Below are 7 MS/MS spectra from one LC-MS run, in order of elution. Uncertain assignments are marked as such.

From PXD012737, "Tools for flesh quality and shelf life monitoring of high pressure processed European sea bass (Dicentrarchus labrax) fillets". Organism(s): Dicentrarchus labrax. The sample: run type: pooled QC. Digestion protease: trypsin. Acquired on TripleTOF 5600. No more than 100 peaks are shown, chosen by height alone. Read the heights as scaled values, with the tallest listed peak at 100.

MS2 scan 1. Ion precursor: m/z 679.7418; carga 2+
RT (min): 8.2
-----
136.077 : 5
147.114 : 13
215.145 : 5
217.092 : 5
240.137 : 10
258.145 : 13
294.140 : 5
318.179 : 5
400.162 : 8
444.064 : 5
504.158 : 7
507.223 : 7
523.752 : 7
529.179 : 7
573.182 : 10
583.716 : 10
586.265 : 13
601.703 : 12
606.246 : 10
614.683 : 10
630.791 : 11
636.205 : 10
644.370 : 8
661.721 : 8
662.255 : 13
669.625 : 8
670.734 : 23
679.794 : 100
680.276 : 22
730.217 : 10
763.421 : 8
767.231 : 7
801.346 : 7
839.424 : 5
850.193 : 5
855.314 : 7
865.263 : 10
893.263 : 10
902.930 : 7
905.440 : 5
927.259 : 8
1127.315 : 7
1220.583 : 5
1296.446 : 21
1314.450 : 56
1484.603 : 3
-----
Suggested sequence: unidentified

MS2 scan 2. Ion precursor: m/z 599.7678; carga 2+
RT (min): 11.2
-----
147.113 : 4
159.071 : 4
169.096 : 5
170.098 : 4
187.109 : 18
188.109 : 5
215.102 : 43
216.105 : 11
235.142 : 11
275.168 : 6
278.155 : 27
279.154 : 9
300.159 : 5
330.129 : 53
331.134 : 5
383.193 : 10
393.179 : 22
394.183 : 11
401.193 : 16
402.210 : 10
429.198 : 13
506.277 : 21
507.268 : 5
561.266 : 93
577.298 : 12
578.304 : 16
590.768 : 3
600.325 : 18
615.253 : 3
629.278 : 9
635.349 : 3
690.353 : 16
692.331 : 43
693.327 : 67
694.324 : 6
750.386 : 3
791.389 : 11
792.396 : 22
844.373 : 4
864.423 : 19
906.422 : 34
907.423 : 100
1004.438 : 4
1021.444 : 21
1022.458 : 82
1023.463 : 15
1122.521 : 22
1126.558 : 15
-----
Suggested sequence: no reliable match

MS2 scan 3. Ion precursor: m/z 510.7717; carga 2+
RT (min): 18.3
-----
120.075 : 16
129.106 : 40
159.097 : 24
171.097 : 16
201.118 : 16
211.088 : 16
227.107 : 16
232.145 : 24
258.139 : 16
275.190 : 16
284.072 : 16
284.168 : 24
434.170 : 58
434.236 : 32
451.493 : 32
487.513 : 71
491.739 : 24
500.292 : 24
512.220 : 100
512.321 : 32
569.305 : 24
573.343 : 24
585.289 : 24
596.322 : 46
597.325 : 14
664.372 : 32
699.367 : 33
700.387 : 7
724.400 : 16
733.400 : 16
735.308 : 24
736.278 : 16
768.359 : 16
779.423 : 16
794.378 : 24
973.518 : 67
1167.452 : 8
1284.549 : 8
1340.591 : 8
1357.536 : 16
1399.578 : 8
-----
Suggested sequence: not identified

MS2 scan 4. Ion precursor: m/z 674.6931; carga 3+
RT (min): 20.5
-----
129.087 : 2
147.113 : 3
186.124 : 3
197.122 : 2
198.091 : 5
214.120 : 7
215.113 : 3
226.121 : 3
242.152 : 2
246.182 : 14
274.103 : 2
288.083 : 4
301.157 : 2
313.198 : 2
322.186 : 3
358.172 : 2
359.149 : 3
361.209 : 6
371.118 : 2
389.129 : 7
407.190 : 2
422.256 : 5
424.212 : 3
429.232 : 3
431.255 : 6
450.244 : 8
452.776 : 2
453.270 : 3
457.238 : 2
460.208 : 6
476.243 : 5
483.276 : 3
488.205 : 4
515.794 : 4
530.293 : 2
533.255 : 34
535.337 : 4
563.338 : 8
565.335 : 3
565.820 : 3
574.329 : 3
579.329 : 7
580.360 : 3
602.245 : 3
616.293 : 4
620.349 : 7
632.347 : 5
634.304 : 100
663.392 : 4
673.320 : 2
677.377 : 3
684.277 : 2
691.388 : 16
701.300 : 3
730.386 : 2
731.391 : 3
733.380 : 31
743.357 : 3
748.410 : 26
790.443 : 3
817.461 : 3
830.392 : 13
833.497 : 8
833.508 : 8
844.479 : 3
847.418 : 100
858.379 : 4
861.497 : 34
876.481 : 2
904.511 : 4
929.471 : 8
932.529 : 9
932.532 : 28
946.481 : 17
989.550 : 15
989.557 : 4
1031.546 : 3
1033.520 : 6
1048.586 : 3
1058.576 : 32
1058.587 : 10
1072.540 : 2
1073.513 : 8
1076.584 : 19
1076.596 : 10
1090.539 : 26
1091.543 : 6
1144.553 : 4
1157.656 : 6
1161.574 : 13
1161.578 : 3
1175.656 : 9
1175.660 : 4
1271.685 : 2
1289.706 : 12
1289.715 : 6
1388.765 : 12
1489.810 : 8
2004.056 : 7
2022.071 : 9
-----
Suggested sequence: unidentified

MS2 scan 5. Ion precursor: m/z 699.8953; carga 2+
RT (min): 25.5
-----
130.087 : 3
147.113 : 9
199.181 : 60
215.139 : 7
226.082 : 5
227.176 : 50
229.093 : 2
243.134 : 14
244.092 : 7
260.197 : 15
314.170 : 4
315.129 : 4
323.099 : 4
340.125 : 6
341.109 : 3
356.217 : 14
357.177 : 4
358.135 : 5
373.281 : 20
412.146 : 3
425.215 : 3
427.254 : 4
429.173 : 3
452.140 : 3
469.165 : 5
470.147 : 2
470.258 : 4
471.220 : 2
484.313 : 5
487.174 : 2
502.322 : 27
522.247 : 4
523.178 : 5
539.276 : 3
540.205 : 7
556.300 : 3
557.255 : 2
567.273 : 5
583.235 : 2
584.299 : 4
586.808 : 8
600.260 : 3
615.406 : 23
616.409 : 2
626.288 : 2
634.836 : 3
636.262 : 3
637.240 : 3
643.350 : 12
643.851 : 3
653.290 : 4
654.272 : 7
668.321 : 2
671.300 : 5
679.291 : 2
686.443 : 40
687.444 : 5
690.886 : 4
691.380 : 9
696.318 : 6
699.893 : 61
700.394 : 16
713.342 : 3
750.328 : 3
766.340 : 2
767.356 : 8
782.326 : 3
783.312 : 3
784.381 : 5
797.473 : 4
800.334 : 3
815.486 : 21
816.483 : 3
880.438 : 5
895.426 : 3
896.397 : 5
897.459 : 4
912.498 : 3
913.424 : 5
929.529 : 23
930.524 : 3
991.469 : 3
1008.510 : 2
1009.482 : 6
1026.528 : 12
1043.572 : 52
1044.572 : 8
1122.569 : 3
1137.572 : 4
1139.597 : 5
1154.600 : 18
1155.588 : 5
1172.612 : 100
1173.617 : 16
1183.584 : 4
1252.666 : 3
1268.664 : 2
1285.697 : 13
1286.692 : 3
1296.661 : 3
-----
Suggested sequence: AGDILTSPDVGLLK, low
Peak identities:
130.087  y1-NH3
147.113  y1
226.082  b3-H2O
244.092  b3
260.197  y2
357.177  b4
373.281  y3
470.258  b5
690.886  precursor-H2O^2+
691.380  precursor-NH3^2+
699.893  precursor^2+
700.394  precursor^2+ M+1
912.498  y9-NH3
929.529  y9
930.524  y9 M+1
1008.510  b11-H2O
1139.597  b12
1252.666  b13

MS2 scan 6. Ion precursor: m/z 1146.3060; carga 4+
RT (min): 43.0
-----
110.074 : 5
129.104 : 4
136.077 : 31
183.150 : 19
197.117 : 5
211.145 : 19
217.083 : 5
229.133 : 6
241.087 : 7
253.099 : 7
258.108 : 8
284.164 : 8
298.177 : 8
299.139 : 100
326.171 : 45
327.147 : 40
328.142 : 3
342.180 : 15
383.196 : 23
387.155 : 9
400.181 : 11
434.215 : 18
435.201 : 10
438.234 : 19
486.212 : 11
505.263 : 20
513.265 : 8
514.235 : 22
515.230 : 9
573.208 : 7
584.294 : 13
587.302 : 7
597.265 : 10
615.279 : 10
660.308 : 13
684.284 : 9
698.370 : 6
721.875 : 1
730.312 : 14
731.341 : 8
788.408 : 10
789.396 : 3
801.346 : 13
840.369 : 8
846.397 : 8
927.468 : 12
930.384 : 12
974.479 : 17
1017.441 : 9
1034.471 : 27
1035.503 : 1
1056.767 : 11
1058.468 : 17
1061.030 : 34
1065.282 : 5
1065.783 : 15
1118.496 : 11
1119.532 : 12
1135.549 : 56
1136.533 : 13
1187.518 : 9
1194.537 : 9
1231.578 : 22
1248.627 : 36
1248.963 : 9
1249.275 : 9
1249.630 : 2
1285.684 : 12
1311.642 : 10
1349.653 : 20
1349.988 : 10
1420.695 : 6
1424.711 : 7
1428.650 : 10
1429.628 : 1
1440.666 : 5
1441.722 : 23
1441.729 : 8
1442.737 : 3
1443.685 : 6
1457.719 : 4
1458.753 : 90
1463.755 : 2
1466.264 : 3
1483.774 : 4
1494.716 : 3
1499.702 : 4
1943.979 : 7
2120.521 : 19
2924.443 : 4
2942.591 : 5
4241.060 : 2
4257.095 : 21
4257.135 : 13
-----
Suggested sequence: no peptide assigned

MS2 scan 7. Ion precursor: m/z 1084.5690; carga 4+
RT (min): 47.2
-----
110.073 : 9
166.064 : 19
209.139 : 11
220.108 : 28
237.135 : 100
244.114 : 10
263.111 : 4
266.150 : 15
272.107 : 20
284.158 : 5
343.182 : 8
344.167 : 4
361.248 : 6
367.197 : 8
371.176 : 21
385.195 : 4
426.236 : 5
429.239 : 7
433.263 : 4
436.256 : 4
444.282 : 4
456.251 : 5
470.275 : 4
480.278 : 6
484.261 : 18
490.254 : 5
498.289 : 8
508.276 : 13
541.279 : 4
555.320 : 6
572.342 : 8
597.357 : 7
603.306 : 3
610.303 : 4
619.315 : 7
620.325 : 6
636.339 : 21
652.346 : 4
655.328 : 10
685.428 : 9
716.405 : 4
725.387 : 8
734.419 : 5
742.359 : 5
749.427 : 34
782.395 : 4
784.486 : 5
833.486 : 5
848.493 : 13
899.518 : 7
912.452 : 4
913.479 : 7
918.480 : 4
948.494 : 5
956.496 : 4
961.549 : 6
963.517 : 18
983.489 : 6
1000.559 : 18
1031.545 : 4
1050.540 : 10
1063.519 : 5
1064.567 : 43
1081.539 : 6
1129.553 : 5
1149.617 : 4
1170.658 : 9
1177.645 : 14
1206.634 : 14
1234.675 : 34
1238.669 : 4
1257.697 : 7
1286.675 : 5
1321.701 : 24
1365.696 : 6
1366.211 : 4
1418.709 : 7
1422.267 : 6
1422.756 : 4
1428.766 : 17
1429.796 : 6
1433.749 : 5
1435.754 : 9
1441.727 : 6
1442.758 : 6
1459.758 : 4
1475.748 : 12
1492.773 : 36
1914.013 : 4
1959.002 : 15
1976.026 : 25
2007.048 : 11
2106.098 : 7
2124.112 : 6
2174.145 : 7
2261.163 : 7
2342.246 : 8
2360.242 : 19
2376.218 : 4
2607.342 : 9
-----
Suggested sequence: VHPVSTLVQGMHGVKDEVFLSVPC[+71.0371]VLGNSGLTDVIQM[+15.9949]TLK, very high
Precursor error: -0.2 ppm
Taxon: Dicentrarchus labrax
Peak identities:
110.073  imm H
209.139  a2
237.135  b2
244.114  PC[+71.0371]-CO internal
272.107  PC[+71.0371] internal
361.248  y3
371.176  VPC[+71.0371] internal
433.263  b4
444.282  y4-CH4SO
484.261  PC[+71.0371]VL internal
498.289  PVSTL internal
508.276  y4
541.279  PC[+71.0371]VLG internal
572.342  y5-CH4SO
619.315  y5-NH3
636.339  y5
652.346  y12-H2O^2+
655.328  PC[+71.0371]VLGN internal
685.428  y6-CH4SO
716.405  b7-H2O
725.387  b20^3+
734.419  b7
749.427  y6
833.486  b8
848.493  y7
899.518  y8-CH4SO
948.494  b26^3+
961.549  b9
963.517  y8
1000.559  b10-H2O
1064.567  y9
1149.617  b11
1177.645  y10
1234.675  y11
1286.675  b12
1321.701  y12
1365.696  b25^2+
1418.709  y13-NH3
1422.267  b26^2+
1428.766  y14-CH4SO
1435.754  y13
1442.758  b14
1475.748  y14-NH3
1492.773  y14
1914.013  b18
1959.002  y18-NH3
1976.026  y18
2174.145  b20
2261.163  b21
2342.246  b22-H2O
2360.242  b22